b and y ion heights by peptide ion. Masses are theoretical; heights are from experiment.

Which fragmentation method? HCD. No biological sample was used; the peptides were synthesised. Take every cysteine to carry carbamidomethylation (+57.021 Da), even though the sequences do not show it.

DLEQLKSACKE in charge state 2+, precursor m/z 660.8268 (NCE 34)
(148.06 0.12) [y1],
(229.12 1.00) [b2],
(276.16 0.58) [y2],
(358.16 0.45) [b3],
(361.68 0.01) [y6^2],
(436.19 0.22) [y3],
(482.25 0.09) [y8^2],
(486.22 0.28) [b4],
(507.22 0.09) [y4],
(546.77 0.18) [y9^2],
(587.30 0.02) [b10^2],
(594.26 0.28) [y5],
(599.30 0.11) [b5],
(603.31 0.10) [y10^2],
(722.35 0.32) [y6],
(814.43 0.04) [b7],
(835.43 0.20) [y7],
(885.47 0.04) [b8],
(963.49 0.10) [y8],
(1045.50 0.03) [b9],
(1092.54 0.04) [y9]

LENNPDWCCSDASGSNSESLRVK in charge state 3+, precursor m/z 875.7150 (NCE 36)
(147.11 0.20) [y1],
(243.13 0.91) [b2],
(357.18 0.21) [b3],
(402.28 0.25) [y3],
(471.22 0.18) [b4],
(510.28 0.20) [y9^2],
(515.37 0.20) [y4],
(602.40 0.68) [y5],
(731.44 0.33) [y6],
(798.87 0.21) [y15^2],
(818.47 0.57) [y7],
(878.88 0.36) [y16^2],
(932.52 0.36) [y8],
(971.92 0.28) [y17^2],
(1076.57 1.00) [y10],
(1077.96 0.37) [y19^2],
(1163.60 0.90) [y11],
(1234.64 0.77) [y12],
(1349.67 0.50) [y13],
(1436.70 0.50) [y14],
(1596.73 0.28) [y15],
(1756.76 0.16) [y16]

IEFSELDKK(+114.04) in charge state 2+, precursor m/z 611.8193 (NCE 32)
(243.13 0.94) [b2],
(261.16 0.12) [y1],
(389.25 0.28) [y2],
(390.20 0.07) [b3],
(477.23 0.05) [b4],
(490.76 0.07) [y7^2],
(504.28 0.29) [y3],
(555.28 0.05) [y8^2],
(606.28 0.04) [b5],
(617.36 0.34) [y4],
(746.40 0.26) [y5],
(833.44 0.57) [y6],
(962.48 0.11) [b8],
(980.50 1.00) [y7],
(1109.55 0.24) [y8]

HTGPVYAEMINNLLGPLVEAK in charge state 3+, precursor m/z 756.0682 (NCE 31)
(147.11 0.21) [y1],
(218.15 0.07) [y2],
(239.11 0.05) [b2],
(347.19 0.17) [y3],
(363.68 0.06) [b7^2],
(428.20 0.14) [b8^2],
(446.26 0.18) [y4],
(492.26 0.16) [b5],
(493.72 0.06) [b9^2],
(655.32 0.18) [b6],
(656.40 0.22) [y6],
(664.31 0.26) [b12^2],
(713.42 1.00) [y7],
(720.85 0.14) [b13^2],
(726.36 0.20) [b7],
(826.50 0.73) [y8],
(855.40 0.58) [b8],
(939.59 0.13) [y9],
(986.44 0.45) [b9],
(1053.63 0.05) [y10],
(1099.52 0.23) [b10],
(1167.67 0.17) [y11],
(1327.61 0.07) [b12]

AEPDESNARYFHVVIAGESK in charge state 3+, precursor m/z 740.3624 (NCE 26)
(147.11 0.02) [y1],
(201.09 0.27) [b2],
(234.14 0.14) [y2],
(420.21 0.02) [y4],
(470.27 0.05) [y9^2],
(491.25 0.05) [y5],
(604.33 0.07) [y6],
(703.40 0.18) [y7],
(709.31 0.11) [b12^2],
(758.84 0.07) [b13^2],
(795.92 0.02) [y14^2],
(802.47 0.11) [y8],
(808.38 0.05) [b14^2],
(839.44 0.07) [y15^2],
(900.44 0.02) [b16^2],
(903.96 0.09) [y16^2],
(939.53 0.02) [y9],
(961.47 0.09) [y17^2],
(993.47 0.05) [b18^2],
(1010.00 1.00) [y18^2]

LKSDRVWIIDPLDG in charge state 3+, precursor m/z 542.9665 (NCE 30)
(191.07 0.59) [y2],
(242.19 0.06) [b2],
(401.20 0.03) [y4],
(443.25 0.08) [b7^2],
(444.25 0.01) [b4],
(499.79 0.28) [b8^2],
(556.33 0.15) [b9^2],
(600.35 0.02) [b5],
(613.85 1.00) [b10^2],
(662.37 0.38) [b11^2],
(699.41 0.02) [b6],
(718.92 0.07) [b12^2],
(757.40 0.02) [y13^2],
(885.49 0.05) [b7],
(998.58 0.07) [b8],
(1111.66 0.03) [b9],
(1226.69 0.11) [b10]

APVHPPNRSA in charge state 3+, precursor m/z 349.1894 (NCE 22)
(169.10 0.04) [b2],
(321.17 0.48) [y6^2],
(389.70 0.28) [y7^2],
(405.22 0.02) [b4],
(439.24 0.20) [y8^2],
(487.76 1.00) [y9^2],
(544.28 0.08) [y5],
(641.34 0.60) [y6],
(778.40 0.02) [y7]

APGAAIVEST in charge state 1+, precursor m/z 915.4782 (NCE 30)
(169.10 0.06) [b2],
(226.12 0.31) [b3],
(297.16 0.83) [b4],
(368.19 0.79) [b5],
(481.28 1.00) [b6],
(580.35 0.49) [b7],
(709.39 0.22) [b8],
(796.42 0.07) [b9],
(844.44 0.10) [y9]

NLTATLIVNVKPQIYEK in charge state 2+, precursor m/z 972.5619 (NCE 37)
(147.11 0.09) [y1],
(228.13 0.52) [b2],
(276.16 0.08) [y2],
(329.18 0.16) [b3],
(400.22 0.05) [b4],
(439.22 0.29) [y3],
(501.27 0.09) [b5],
(552.30 0.23) [y4],
(614.35 0.06) [b6],
(727.43 0.02) [b7],
(777.41 1.00) [y6],
(905.51 0.22) [y7],
(1004.58 0.07) [y8],
(1118.62 0.10) [y9],
(1217.69 0.15) [y10],
(1330.77 0.07) [y11],
(1716.99 0.02) [y15]

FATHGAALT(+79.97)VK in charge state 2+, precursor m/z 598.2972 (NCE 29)
(147.11 1.00) [y1],
(219.11 0.63) [b2],
(246.18 0.63) [y2],
(320.16 0.20) [b3],
(438.72 0.32) [y8^2],
(457.22 0.35) [b4],
(489.24 0.26) [y9^2],
(585.28 0.33) [b6],
(656.32 0.50) [b7],
(739.38 0.47) [y7],
(769.40 0.49) [b8],
(876.43 0.28) [y8]

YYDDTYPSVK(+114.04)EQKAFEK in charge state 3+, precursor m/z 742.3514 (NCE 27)
(147.11 0.04) [y1],
(276.16 0.05) [y2],
(327.13 0.16) [b2],
(423.22 0.06) [y3],
(442.16 0.08) [b3],
(494.26 0.07) [y4],
(557.19 0.04) [b4],
(561.30 0.01) [y8^2],
(610.84 0.02) [y9^2],
(622.36 0.03) [y5],
(654.35 0.04) [y10^2],
(658.24 0.05) [b5],
(702.88 1.00) [y11^2],
(750.41 0.04) [y6],
(784.41 0.28) [y12^2],
(821.30 0.01) [b6],
(834.93 0.18) [y13^2],
(879.46 0.06) [y7],
(892.45 0.21) [y14^2],
(949.96 0.93) [y15^2],
(1031.49 0.27) [y16^2],
(1121.59 0.11) [y8],
(1220.66 0.03) [y9],
(1307.70 0.05) [y10],
(1404.75 0.24) [y11],
(1567.81 0.01) [y12]